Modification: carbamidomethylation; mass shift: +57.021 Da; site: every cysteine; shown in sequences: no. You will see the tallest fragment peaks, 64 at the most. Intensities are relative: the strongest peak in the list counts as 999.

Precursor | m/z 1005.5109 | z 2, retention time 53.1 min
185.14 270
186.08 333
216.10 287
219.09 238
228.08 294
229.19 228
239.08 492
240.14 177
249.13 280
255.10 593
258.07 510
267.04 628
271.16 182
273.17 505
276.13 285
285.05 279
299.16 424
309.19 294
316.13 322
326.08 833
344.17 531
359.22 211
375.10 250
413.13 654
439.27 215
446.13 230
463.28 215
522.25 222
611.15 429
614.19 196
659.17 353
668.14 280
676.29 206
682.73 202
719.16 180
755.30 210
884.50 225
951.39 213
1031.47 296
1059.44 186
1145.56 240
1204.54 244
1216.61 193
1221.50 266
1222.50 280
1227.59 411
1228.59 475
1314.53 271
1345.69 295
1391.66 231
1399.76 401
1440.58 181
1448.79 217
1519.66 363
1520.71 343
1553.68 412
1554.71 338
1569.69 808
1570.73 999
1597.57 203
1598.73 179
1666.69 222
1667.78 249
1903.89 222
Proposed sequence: SAGGAFANINRPVSGPTHEK
Confidence: confident, 99%
Alternative assignments: n/a
Formula: C86H136N28O28 | Theoretical neutral mass: 2009.0079 Da | Backbone bonds with an ion: 12 of 19 | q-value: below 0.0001 | From protein: Disulfide-bond oxidoreductase YghU (yghU, Q46845) | Taxon: Escherichia coli
Peak identities: b5-H2O at 326.08 | y3 at 413.13 | b4-H2O at 255.10 | b5 at 344.17 | b4 at 273.17 | y5 at 611.15 | b15 at 1399.76 | y14 at 1519.66 | b8-NH3 at 659.17 | y14 13C at 1520.71 | a5 at 316.13 | a11 at 1031.47 | b3 at 216.10 | y2 at 276.13 | y6 or y12++ at 668.14 | y11 at 1221.50 | y15 13C at 1667.78 | y11-NH3 at 1204.54 | y15 at 1666.69 | y13 at 1448.79 | a6 at 463.28 | y9 at 951.39 | y7 at 755.30 | b8 at 676.29 | b17 at 1597.57 | b11 at 1059.44 | b17 13C at 1598.73

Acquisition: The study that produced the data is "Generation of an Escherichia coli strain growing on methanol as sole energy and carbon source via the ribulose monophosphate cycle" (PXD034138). Sampled organism(s): Escherichia coli. Conditions of this sample: material: cells. Proteins were cut into peptides with trypsin. Note that the instrument was Orbitrap Fusion Lumos. Fragment tolerance: 0.5 m/z.